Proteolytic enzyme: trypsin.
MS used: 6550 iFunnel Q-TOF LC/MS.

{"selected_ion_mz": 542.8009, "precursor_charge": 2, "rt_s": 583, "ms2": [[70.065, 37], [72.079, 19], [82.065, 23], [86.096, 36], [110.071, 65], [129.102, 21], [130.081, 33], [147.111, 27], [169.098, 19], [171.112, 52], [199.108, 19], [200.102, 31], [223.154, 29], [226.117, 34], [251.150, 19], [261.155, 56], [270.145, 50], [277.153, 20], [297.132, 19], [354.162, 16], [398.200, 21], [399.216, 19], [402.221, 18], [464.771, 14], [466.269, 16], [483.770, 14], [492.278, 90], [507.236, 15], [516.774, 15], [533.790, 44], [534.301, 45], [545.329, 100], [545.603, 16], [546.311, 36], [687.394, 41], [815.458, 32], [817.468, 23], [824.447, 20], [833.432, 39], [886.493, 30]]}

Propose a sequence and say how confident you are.
1) TPAQIEAINK | near certain

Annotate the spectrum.
70.07 -> imm(P), 86.10 -> imm(L/I), 129.10 -> y(1)-H2O+, 147.11 -> y(1)+, 169.10 -> int PA, 171.11 -> a(2)+, 199.11 -> b(2)+, 200.10 -> int AQ, 261.16 -> y(2)+, 270.15 -> b(3)+, 398.20 -> b(4)+, 483.77 -> y(9)-NH3++, 492.28 -> y(9)++, 533.79 -> precursor-H2O++, 687.39 -> y(6)+, 815.46 -> y(7)+, 824.45 -> b(8)+, 886.49 -> y(8)+

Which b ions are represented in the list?
b2, b3, b4 and b8.

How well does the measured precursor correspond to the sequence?
The calculated m/z comes out at 542.8035, for an error of -4.8 ppm.

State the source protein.
Transketolase (tkt, G4T0K3), residues 536 to 545.

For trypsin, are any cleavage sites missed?
None present.